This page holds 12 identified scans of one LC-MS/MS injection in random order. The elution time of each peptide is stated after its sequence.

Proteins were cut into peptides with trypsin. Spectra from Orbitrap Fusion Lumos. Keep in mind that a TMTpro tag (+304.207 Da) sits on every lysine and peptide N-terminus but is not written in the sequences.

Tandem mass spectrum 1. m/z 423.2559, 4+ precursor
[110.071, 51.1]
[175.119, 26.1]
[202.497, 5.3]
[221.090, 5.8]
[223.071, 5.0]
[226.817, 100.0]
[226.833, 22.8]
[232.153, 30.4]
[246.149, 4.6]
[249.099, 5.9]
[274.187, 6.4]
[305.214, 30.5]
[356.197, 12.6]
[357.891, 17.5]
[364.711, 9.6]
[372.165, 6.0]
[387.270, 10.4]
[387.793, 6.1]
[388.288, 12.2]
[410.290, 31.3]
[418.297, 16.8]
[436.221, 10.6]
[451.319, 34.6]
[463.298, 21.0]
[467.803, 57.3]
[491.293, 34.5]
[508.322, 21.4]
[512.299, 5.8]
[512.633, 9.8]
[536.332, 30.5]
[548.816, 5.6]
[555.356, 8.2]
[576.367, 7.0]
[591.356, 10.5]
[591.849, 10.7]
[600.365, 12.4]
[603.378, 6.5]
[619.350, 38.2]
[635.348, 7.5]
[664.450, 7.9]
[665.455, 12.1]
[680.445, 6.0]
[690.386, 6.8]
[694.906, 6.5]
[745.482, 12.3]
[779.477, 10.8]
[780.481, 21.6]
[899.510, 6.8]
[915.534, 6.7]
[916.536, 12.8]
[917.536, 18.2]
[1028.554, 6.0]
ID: WQHDKIVR (99%)
Identified fragments:
imm. H	110.071
y1	175.119
y2	274.187
intact tag	305.214
y6^3	357.891
y3	387.270
y4^2	410.290
b4^2	436.221
a1	463.298
y5^2	467.803
b1	491.293
y6^2	536.332
a2	591.356
y7-NH3^2	591.849
y7^2	600.365
b2	619.350
RT (min): 44.8

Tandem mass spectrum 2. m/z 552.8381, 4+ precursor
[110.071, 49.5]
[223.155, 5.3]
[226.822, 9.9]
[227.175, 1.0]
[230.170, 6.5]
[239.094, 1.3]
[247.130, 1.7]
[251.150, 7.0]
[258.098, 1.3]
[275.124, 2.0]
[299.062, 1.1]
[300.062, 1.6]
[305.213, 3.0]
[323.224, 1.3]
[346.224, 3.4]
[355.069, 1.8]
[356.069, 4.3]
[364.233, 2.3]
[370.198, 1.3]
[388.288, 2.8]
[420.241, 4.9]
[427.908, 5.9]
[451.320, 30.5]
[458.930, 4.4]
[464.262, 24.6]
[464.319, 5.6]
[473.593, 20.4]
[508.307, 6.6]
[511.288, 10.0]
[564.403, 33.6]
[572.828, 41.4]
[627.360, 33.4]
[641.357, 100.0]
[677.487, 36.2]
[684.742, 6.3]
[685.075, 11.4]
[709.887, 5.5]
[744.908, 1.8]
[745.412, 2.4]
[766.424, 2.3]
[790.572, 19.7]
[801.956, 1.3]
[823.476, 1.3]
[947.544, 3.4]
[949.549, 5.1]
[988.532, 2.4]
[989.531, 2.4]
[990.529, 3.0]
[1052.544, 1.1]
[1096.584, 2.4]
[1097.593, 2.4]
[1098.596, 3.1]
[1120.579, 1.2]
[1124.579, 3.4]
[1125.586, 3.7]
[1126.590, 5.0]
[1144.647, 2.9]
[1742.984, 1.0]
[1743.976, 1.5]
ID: DKYEHHLLLK (99%)
Identified fragments:
imm. H	110.071
HL-CO internal	223.155
LL internal	227.175
HH-CO internal	247.130
HL internal	251.150
HH internal	275.124
intact tag	305.213
HLL internal	364.233
b1	420.241
b5^3	427.908
y1	451.320
y5^2	464.319
b6^3	473.593
b3^2	508.307
b7^3	511.288
y2	564.403
b4^2	572.828
b5^2	641.357
y3	677.487
b6^2	709.887
b7^2	766.424
y4	790.572
b4	1144.647
RT (min): 53.8

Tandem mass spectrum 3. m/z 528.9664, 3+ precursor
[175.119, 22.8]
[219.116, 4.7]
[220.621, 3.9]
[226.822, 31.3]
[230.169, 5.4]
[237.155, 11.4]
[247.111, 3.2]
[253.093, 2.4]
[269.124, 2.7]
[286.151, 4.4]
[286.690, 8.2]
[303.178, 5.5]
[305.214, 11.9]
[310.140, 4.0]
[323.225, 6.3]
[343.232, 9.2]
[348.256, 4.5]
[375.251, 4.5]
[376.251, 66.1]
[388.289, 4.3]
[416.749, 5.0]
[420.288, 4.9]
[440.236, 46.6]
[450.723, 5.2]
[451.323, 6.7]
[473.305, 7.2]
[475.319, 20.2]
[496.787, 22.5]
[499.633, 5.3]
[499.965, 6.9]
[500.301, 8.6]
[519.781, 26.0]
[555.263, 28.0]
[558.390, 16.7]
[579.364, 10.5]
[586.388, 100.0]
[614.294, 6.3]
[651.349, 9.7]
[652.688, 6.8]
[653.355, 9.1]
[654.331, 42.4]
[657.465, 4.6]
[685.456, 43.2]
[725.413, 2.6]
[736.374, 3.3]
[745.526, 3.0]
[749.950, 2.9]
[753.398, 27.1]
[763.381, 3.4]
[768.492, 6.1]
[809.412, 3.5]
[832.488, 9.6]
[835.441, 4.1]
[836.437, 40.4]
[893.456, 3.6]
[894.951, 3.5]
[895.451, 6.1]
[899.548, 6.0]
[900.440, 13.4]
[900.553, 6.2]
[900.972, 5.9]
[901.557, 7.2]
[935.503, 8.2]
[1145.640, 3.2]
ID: APLVM[+15.9949]VVDHQR (99%)
Identified fragments:
y1	175.119
VM[+15.9949]-CO internal	219.116
y3^2	220.621
VM[+15.9949] internal	247.111
DH internal	253.093
y2-NH3	286.151
y2	303.178
intact tag	305.214
a1	348.256
b1	376.251
y3	440.236
y7^2	450.723
b2	473.305
y4	555.263
a3	558.390
b3	586.388
y5	654.331
a4	657.465
b4	685.456
y6-NH3	736.374
y6	753.398
b5-CH4SO	768.492
b5	832.488
y7-CH4SO	836.437
y7	900.440
y8-CH4SO	935.503
y10-CH4SO	1145.640
RT (min): 55.0

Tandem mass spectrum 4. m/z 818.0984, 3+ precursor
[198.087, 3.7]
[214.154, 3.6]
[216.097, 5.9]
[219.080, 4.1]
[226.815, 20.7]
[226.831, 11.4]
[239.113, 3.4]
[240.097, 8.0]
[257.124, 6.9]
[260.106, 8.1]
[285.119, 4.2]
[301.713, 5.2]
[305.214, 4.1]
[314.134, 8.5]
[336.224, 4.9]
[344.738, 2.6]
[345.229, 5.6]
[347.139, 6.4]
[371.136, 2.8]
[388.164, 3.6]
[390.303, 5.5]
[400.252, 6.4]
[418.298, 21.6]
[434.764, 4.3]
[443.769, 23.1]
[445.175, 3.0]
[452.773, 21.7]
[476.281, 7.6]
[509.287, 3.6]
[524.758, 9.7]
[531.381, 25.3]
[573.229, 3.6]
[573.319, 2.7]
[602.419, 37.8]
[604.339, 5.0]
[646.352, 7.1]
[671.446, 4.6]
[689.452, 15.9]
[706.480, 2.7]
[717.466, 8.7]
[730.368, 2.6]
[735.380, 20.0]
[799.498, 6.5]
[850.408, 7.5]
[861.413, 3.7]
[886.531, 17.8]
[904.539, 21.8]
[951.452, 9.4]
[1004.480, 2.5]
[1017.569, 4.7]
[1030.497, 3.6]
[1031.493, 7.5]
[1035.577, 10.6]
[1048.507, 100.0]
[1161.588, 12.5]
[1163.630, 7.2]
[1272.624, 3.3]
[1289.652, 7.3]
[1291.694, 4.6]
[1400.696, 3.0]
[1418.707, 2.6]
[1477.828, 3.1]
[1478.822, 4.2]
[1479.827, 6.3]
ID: ILASQSMQQLPTDMQSTLR (99%)
Identified fragments:
SQ-H2O internal	198.087
SQ internal	216.097
SM internal	219.080
QQ internal	257.124
MQ internal	260.106
intact tag	305.214
PTD internal	314.134
QSM internal	347.139
MQQ internal	388.164
a1	390.303
b1	418.298
PTDM internal	445.175
y4	476.281
y9^2	524.758
b2	531.381
PTDMQ internal	573.229
b3	602.419
y5	604.339
b4-H2O	671.446
b4	689.452
y6	735.380
b5-H2O	799.498
y7	850.408
b6-H2O	886.531
b6	904.539
y8	951.452
b7-H2O	1017.569
y9-H2O	1030.497
y9-NH3	1031.493
b7	1035.577
y9	1048.507
y10	1161.588
b8	1163.630
y11-NH3	1272.624
y11	1289.652
b9	1291.694
y12-NH3	1400.696
RT (min): 79.3

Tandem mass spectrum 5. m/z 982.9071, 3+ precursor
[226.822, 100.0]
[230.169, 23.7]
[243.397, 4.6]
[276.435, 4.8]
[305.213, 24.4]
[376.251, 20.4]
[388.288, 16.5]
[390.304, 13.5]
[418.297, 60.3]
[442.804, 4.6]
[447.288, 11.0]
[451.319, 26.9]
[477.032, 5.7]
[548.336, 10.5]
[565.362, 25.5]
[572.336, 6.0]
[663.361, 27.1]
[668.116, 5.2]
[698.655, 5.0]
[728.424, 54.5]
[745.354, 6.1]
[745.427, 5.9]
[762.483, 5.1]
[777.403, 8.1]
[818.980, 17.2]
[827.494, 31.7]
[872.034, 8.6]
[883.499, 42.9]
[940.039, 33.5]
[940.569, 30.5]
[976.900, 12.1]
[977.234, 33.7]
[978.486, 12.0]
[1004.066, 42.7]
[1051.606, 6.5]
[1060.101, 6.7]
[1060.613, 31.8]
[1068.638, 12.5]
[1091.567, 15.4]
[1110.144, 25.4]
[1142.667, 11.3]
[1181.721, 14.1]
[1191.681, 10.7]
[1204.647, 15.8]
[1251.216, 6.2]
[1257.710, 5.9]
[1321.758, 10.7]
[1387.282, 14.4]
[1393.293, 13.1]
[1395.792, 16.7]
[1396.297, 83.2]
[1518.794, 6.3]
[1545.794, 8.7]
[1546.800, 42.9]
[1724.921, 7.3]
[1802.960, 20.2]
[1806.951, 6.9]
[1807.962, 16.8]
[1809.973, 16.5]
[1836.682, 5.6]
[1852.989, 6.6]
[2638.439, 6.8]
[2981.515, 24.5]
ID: AATDNGGSLIKELQLVYNK (99%)
Identified fragments:
intact tag	305.213
b1	376.251
b2	447.288
y1	451.319
b3	548.336
y2	565.362
b4	663.361
y3	728.424
b5	777.403
b11^2	818.980
y4	827.494
y9^2	872.034
b12^2	883.499
b13^2	940.039
y5	940.569
prec-H2O^3	976.900
prec-NH3^3	977.234
b8	978.486
b14^2	1004.066
y6-NH3	1051.606
b15^2	1060.613
y6	1068.638
b9	1091.567
b16^2	1110.144
y15^2	1142.667
y7	1181.721
b17^2	1191.681
b10	1204.647
RT (min): 85.0

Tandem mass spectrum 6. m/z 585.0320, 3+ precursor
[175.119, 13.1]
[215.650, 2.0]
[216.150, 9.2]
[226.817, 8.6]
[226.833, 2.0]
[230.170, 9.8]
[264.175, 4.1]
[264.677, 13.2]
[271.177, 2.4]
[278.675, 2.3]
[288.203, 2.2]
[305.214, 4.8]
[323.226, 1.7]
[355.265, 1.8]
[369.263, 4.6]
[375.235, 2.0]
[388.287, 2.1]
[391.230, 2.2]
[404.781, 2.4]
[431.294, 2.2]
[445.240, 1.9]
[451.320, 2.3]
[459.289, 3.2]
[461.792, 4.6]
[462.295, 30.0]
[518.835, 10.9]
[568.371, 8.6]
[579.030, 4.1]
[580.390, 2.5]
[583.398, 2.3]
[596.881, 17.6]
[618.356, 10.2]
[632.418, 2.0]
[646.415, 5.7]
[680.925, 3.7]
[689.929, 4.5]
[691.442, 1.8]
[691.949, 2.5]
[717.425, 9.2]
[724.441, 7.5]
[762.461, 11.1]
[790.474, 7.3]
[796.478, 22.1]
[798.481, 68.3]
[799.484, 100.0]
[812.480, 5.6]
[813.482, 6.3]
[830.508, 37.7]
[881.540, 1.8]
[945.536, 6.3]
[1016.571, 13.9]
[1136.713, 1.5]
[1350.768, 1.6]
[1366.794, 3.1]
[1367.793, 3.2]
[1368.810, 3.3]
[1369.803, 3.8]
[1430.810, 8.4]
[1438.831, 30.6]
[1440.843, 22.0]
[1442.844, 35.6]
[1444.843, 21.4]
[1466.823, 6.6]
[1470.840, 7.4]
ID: KADIVGVSSLR (99%)
Identified fragments:
y1	175.119
y2-NH3	271.177
y2	288.203
intact tag	305.214
b1^2	369.263
y3	375.235
b2^2	404.781
y4-NH3	445.240
b3^2	462.295
b4^2	518.835
b5^2	568.371
prec-H2O^3	579.030
b6^2	596.881
y6	618.356
b7^2	646.415
b8-H2O^2	680.925
b8^2	689.929
y7	717.425
b9-H2O^2	724.441
y8-NH3	813.482
y8	830.508
y9	945.536
y10	1016.571
RT (min): 59.2

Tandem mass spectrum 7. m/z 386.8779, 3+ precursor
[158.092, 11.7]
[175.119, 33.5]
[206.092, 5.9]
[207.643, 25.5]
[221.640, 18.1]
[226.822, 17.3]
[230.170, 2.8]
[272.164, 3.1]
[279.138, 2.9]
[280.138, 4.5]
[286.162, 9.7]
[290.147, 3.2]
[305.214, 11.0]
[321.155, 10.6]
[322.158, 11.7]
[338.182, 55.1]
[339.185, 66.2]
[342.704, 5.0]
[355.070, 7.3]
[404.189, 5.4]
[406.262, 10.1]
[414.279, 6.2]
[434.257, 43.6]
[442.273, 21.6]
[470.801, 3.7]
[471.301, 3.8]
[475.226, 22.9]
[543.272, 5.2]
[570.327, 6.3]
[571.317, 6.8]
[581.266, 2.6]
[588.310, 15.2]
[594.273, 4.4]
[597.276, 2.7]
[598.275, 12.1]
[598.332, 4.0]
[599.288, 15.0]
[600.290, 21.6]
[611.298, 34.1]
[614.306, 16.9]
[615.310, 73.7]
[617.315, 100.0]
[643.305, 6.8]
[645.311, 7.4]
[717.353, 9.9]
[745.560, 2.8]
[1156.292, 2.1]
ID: HELANDR (99%)
Identified fragments:
y1-NH3	158.092
y1	175.119
b1^2	221.640
b2^2	286.162
y2	290.147
intact tag	305.214
b3^2	342.704
y3	404.189
a1	414.279
b1	442.273
y4	475.226
b2	571.317
y5	588.310
y6	717.353
RT (min): 24.0

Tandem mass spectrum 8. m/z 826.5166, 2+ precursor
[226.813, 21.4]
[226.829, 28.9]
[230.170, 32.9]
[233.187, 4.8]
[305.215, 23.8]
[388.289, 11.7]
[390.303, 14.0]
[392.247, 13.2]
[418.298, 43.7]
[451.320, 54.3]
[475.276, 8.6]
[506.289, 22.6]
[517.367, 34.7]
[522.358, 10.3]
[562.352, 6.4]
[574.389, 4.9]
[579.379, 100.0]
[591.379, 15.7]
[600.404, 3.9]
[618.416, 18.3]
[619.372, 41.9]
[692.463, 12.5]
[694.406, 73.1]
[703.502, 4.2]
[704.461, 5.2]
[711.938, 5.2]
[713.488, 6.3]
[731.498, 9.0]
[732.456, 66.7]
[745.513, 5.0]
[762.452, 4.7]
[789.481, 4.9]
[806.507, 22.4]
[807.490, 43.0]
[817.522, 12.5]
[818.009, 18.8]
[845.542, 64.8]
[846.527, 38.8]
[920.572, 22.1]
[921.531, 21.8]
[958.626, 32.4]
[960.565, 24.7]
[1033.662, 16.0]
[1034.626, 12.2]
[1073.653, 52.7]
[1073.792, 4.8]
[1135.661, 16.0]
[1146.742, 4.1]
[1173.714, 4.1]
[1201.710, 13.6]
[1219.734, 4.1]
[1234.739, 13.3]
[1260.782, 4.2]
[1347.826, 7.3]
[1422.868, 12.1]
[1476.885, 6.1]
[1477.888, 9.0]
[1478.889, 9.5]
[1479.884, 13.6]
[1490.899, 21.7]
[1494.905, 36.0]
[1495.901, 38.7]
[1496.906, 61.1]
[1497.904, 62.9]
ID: LVTIDNIQK (99%)
Identified fragments:
intact tag	305.215
a1	390.303
b1	418.298
y1	451.320
b2	517.367
y2-NH3	562.352
y2	579.379
b3-H2O	600.404
b3	618.416
y3	692.463
a4	703.502
b4-H2O	713.488
b4	731.498
y4-NH3	789.481
y4	806.507
prec-NH3^2	818.009
b5	846.527
y5	921.531
b6	960.565
y6	1034.626
b7	1073.653
y7	1135.661
a8	1173.714
b8	1201.710
y8	1234.739
RT (min): 70.8

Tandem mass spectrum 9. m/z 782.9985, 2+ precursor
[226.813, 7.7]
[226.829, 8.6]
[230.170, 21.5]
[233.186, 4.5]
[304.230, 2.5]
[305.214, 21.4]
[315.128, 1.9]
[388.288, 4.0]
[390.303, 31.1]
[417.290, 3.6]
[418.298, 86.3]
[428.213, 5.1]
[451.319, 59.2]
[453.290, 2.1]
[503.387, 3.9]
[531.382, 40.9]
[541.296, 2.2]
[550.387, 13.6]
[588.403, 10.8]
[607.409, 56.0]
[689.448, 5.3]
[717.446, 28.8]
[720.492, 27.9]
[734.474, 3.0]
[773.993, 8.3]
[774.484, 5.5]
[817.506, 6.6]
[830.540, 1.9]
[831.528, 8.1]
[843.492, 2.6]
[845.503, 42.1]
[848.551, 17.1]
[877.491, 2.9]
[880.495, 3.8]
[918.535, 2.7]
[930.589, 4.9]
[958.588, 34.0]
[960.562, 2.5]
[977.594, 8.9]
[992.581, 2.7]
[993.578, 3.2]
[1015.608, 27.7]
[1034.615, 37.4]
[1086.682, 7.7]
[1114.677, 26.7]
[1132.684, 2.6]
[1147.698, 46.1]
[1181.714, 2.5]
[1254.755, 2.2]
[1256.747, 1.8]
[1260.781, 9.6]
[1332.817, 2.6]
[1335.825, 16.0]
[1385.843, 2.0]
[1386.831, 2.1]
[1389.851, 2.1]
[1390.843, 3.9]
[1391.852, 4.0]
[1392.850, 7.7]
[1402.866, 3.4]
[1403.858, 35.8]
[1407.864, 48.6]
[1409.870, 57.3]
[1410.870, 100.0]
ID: IIGEQLGVK (99%)
Identified fragments:
intact tag	305.214
GEQ internal	315.128
a1	390.303
b1	418.298
IGEQ internal	428.213
y1	451.319
a2	503.387
b2	531.382
y2	550.387
b3	588.403
y3	607.409
a4	689.448
b4	717.446
y4	720.492
prec-H2O^2	773.993
prec-NH3^2	774.484
a5	817.506
y5-NH3	831.528
b5	845.503
y5	848.551
a6	930.589
b6	958.588
y6-NH3	960.562
y6	977.594
b7	1015.608
y7	1034.615
a8	1086.682
b8	1114.677
y8	1147.698
RT (min): 70.6

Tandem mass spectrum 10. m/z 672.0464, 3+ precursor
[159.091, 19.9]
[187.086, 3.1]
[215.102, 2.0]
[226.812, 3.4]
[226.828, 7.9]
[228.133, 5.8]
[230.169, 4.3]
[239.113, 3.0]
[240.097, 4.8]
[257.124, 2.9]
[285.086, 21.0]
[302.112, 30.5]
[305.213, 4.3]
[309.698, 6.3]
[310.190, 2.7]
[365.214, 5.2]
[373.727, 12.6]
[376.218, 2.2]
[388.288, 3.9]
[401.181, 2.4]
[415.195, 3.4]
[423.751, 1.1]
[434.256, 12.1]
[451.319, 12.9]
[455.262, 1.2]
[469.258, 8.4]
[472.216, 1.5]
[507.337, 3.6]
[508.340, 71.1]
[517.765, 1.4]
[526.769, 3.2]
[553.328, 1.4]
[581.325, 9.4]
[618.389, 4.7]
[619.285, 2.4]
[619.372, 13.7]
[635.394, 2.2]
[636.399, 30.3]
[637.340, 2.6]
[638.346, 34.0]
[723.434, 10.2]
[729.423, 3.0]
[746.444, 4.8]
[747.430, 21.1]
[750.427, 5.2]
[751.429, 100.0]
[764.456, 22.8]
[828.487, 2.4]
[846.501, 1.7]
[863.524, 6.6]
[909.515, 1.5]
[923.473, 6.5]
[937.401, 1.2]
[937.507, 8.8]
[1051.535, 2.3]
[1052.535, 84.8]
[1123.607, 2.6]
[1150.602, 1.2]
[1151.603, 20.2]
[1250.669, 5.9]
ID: EFGLWDVVQQGK (99%)
Identified fragments:
imm. W	159.091
DV internal	215.102
VQ internal	228.133
QQ internal	257.124
WD internal	302.112
intact tag	305.213
y3-NH3^2	310.190
WDV internal	401.181
LWD internal	415.195
y5-NH3^2	423.751
b1	434.256
y1	451.319
VVQQ internal	455.262
GLWD internal	472.216
y2	508.340
a2	553.328
b2	581.325
y3-H2O	618.389
y3-NH3	619.372
y3	636.399
b3	638.346
a4	723.434
y4-H2O	746.444
y4-NH3	747.430
b4	751.429
y4	764.456
y5-NH3	846.501
y5	863.524
a5	909.515
b5	937.507
b6	1052.535
a7	1123.607
b7	1151.603
b8	1250.669
RT (min): 85.3

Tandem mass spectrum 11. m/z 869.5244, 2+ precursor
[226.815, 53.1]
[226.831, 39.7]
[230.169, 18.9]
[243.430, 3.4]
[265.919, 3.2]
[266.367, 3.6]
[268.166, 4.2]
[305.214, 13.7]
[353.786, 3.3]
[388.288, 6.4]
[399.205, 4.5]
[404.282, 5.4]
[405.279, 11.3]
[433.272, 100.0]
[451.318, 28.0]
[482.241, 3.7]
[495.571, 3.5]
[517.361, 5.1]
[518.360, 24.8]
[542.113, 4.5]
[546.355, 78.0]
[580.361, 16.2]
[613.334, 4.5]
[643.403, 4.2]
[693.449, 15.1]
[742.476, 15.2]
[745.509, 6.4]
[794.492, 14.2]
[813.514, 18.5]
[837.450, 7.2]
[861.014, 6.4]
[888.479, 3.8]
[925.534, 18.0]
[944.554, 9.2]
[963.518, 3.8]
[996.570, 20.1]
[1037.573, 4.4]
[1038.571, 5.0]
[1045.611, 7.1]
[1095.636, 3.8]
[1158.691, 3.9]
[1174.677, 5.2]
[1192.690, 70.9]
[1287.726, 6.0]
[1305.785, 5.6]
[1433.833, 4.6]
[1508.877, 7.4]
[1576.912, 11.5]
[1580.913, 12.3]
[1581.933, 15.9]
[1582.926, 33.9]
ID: QIPVAMTLEK (99%)
Identified fragments:
PVA internal	268.166
intact tag	305.214
PVAM internal	399.205
a1	405.279
b1	433.272
y1	451.318
a2	518.360
b2	546.355
y2	580.361
PVAMTL internal	613.334
b3	643.403
y3	693.449
b4	742.476
y4	794.492
b5	813.514
prec-NH3^2	861.014
y5	925.534
b6	944.554
y6	996.570
y7	1095.636
b8	1158.691
y8-H2O	1174.677
y8	1192.690
b9	1287.726
y9	1305.785
RT (min): 75.2

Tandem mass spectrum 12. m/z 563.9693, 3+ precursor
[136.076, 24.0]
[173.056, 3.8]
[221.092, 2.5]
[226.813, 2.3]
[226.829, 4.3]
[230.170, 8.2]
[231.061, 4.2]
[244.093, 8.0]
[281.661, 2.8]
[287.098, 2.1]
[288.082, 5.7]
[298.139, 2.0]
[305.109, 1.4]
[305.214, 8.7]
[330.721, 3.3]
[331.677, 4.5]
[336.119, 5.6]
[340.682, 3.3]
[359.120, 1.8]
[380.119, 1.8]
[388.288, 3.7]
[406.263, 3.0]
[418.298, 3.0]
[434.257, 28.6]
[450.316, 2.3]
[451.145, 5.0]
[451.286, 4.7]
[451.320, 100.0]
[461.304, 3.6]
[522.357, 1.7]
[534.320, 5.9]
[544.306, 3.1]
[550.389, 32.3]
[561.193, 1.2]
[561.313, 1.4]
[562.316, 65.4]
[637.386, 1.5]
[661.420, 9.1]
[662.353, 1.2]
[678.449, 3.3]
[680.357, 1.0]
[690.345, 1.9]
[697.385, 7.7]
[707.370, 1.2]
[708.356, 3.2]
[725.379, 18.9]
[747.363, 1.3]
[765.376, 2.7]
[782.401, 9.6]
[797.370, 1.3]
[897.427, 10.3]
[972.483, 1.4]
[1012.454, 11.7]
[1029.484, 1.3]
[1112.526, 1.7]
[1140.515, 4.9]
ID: EQYGDDQVK (99%)
Identified fragments:
imm. Y	136.076
GD internal	173.056
YG internal	221.092
DD internal	231.061
DQ internal	244.093
GDD internal	288.082
intact tag	305.214
YGD internal	336.119
DDQ internal	359.120
a1	406.263
b1	434.257
YGDD internal	451.145
y1	451.320
a2	534.320
b2-H2O	544.306
y2	550.389
b2	562.316
y3-NH3	661.420
y3	678.449
a3	697.385
b3-H2O	707.370
b3-NH3	708.356
b3	725.379
b4-NH3	765.376
b4	782.401
b5	897.427
b6	1012.454
a7	1112.526
b7	1140.515
RT (min): 42.4